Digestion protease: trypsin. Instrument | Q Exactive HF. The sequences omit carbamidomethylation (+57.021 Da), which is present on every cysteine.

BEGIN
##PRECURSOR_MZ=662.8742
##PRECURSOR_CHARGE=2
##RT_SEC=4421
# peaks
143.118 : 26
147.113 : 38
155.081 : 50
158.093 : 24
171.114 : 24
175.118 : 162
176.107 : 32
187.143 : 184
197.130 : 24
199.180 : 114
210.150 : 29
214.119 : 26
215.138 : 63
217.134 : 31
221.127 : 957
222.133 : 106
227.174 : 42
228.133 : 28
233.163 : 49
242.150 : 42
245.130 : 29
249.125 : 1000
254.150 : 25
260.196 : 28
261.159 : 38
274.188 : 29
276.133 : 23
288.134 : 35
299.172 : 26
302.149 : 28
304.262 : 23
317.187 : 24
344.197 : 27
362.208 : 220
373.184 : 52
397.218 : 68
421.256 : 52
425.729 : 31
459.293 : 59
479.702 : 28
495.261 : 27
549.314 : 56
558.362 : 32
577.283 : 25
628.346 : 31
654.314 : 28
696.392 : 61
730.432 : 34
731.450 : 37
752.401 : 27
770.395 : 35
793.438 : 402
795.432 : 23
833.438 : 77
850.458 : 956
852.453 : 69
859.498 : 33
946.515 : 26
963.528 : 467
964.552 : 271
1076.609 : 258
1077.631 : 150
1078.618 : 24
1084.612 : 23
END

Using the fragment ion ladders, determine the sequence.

Neutral precursor mass: 1323.734 Da, from m/z 662.8742 at charge 2+.

y ions, from the C-terminus, starting at water plus a proton (19.018):
y1 175.118: +156.100 = R
y2 274.188: +99.070 = V
y3 421.256: +147.068 = F
y4 549.314: +128.058 = Q
y5 696.392: +147.078 = F
y6 793.438: +97.046 = P
y7 850.458: +57.020 = G
y8 963.528: +113.070 = L/I
y9 1076.609: +113.081 = L/I
From the last y ion up to MH+: 248.13 = a gap consistent with F + T

b ladder, read from the N-terminal end, beginning with a proton (1.007):
b2 249.125: +248.118 = a gap consistent with F + T
b3 362.208: +113.083 = L/I

Combined: [248.118 Da]LLGPFQFVR. These steps give only the mass of each gap. Any L could be I.

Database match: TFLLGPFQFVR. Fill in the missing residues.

Gap 248.118 -> TF (248.116)
Total: 1323.734 Da calculated, 1323.734 Da from the precursor.

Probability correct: 0.99
Interpreted peaks: 143.118 -> internal-LG-CO | 155.081 -> internal-GP | 158.093 -> y1-NH3 | 171.114 -> internal-LG | 175.118 -> y1 | 199.180 -> internal-LL-CO | 217.134 -> internal-PF-CO | 221.127 -> a2 | 227.174 -> internal-LL | 233.163 -> internal-FL-CO | 245.130 -> internal-PF | 249.125 -> b2 | 261.159 -> internal-FL | 274.188 -> y2 | 276.133 -> internal-FQ | 302.149 -> internal-GPF | 344.197 -> b3-H2O | 362.208 -> b3 | 397.218 -> y6++ | 421.256 -> y3 | 425.729 -> y7++ | 549.314 -> y4 | 696.392 -> y5 | 793.438 -> y6 | 833.438 -> y7-NH3 | 850.458 -> y7 | 946.515 -> y8-NH3 | 963.528 -> y8 | 1076.609 -> y9